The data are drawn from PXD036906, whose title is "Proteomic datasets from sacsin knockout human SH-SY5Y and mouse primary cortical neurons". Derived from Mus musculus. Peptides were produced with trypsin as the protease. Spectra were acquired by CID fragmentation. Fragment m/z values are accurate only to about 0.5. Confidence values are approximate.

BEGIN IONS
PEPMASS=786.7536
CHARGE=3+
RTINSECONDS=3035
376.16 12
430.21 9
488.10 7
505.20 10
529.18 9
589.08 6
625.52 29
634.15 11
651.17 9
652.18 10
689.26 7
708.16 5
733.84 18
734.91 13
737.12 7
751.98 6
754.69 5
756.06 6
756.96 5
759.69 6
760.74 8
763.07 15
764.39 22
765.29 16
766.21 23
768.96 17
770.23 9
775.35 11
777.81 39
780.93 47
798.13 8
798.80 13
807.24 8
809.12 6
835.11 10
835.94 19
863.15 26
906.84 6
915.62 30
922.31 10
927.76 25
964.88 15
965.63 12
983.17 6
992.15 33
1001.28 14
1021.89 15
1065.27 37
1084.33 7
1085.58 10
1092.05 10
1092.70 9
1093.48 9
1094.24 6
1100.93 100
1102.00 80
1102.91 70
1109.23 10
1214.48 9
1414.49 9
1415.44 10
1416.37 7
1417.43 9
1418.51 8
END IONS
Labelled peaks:
y1 +K[+229.1629]: 376.16
y2 +E: 505.20
y3 +E: 634.15
y6 2+ +K[+229.1629]EE: 625.52
y11 2+: 915.62
y12 2+ +V: 964.88
y13 2+ +L: 1021.89
b2 +[+229.1629]-SL: 430.21
b3 +V: 529.18
b4 +C[+57.0215]: 689.26
b9 2+: 733.84
b10 2+ +E: 798.80
b11 2+ +E: 863.15
b12 2+ +E: 927.76
b13 2+ +E: 992.15
b13-H2O 2+: 983.17
precursor-H2O 3+: 780.93
Call: [+229.1629]-SLVC[+57.0215]SGFEK[+229.1629]EEEEK[+229.1629], probability 0.99
Modified residues: a TMT 6/10/11-plex tag on the N-terminus, carbamidomethylation on C4, a TMT 6/10/11-plex tag on K9 and a TMT 6/10/11-plex tag on K14 | Formula: C94[13C]12H171N20[15N]3O34S | Error: -0.1 ppm | Intensity explained: 30% | Source protein: Cx9C motif-containing protein 4 (Cmc4, Q61908) | Residues: 47-60 | Species: Mus musculus | Precursor neutral mass: 2357.239 Da | Order taken from the database: S5-E8